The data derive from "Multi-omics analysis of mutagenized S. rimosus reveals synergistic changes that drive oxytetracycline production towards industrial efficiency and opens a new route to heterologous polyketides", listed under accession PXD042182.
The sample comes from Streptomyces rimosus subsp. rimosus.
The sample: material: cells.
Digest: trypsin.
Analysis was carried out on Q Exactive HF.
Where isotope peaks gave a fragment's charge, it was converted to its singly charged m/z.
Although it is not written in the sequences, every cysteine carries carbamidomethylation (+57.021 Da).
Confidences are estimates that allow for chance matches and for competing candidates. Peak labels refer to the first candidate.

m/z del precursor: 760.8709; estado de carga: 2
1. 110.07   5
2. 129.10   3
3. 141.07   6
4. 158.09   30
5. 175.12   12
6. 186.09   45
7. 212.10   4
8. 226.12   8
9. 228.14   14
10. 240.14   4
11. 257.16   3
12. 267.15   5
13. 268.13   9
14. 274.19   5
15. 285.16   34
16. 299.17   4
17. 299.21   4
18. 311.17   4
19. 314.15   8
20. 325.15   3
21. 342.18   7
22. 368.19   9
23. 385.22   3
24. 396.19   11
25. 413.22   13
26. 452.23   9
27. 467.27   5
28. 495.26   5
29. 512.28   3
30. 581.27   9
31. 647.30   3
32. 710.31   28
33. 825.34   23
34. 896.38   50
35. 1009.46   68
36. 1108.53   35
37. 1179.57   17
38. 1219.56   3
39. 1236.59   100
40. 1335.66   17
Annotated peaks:
- y1+ +R, 175.12
- y3+ +YN, 452.23
- y4+ +E, 581.27
- y5+ +E, 710.31
- y6+ +D, 825.34
- y7+ +A, 896.38
- y8+ +L, 1009.46
- y9+ +V, 1108.53
- y10+ +A, 1179.57
- y11+ +G, 1236.59
- y12+ +V, 1335.66
- b2+ +NA, 186.09
- b3+ +V, 285.16
- b4+ +G, 342.18
- b5+ +A, 413.22
- b6+ +V, 512.28
- y11-NH3+, 1219.56
- b3-H2O+, 267.15
- b3-NH3+, 268.13
- b4-NH3+, 325.15
- b5-NH3+, 396.19
- b6-NH3+, 495.26
- a2+, 158.09
- a3+, 257.16
- a5+, 385.22
- internal AVG, 228.14
- internal AVGA, 299.17
Best match: NAVGAVLADEEYNR - high, 99%
Formula: C64H101N19O24 | Monoisotopic mass: 1519.7267 Da | Mass error: +0.4 ppm | Bond coverage: 11 of 13 | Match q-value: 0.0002 | Protein match: Preprotein translocase subunit YajC (SRIMR7_34230, A0ABY3ZA70) | Neutral mass: 1519.727 Da | Residues whose order the peaks leave open: N1-A2, Y12-N13